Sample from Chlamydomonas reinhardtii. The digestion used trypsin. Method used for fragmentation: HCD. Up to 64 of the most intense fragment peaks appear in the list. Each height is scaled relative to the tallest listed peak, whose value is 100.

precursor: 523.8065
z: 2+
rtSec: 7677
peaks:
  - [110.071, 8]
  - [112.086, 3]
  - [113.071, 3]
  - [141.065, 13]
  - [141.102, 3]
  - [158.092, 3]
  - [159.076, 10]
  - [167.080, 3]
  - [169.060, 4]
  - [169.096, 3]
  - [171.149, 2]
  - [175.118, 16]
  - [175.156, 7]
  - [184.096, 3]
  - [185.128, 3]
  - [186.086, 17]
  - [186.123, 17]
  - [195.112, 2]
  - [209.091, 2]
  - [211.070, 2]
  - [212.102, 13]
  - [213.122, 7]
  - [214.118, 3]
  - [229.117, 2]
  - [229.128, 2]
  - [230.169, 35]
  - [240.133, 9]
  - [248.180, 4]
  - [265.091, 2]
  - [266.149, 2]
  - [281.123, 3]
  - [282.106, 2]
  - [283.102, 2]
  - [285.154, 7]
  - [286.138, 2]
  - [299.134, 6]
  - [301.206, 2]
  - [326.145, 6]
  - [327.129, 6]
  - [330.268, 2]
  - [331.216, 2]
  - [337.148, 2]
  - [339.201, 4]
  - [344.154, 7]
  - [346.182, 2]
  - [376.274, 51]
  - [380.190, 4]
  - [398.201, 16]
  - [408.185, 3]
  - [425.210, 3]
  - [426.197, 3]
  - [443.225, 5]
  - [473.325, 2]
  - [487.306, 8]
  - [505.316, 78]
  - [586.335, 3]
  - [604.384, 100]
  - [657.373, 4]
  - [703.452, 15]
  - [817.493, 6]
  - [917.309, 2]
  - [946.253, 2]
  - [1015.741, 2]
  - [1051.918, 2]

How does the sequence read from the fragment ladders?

The neutral mass of the precursor (m/z 523.8065, 2+) is 1045.598 Da.

Here is the y series, read from the C-terminus and starting from water plus a proton (19.018):
y1 376.274: +357.256 = K(+229.16)
y2 505.316: +129.042 = E
y3 604.384: +99.068 = V
y4 703.452: +99.068 = V
y5 817.493: +114.041 = N
Taking the last y ion from MH+ leaves 229.11 = possibly Q + T (order not shown)

b ladder, read from the N-terminal end, beginning with a proton (1.007):
b2 159.076: +158.069 = possibly A + S, or G + T (order not shown)
b4 344.154: +185.078 = possibly A + N, or G + Q (order not shown)
b5 443.225: +99.071 = V
From the end of the b ladder to the whole peptide (MH+, less water): 585.37 = a gap, left open

From b 159.076, y 817.493 and the neutral mass: 71.04 = A

Putting the steps together: <158.069>ANVVEK[TMT6plex]. This is not a full sequence.

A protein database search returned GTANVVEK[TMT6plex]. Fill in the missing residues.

158.069 = GT (calculated 158.069)
Calculated mass 1045.597 Da; observed 1045.598 Da.

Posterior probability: 99%
Labelled peaks: 604.38 y3, 505.32 y2, 376.27 y1, 230.17 tag ion, 186.09 AN internal, 186.12 NV-CO internal, 703.45 y4, 212.10 b3-H2O, 141.07 b2-H2O, 159.08 b2, 487.31 y2-H2O, 285.15 ANV internal, 344.15 b4, 327.13 b4-NH3, 817.49 y5, 326.15 b4-H2O, 443.23 b5, 426.20 b5-NH3, 425.21 b5-H2O, 214.12 NV internal, 158.09 AN-CO internal, 229.12 VE internal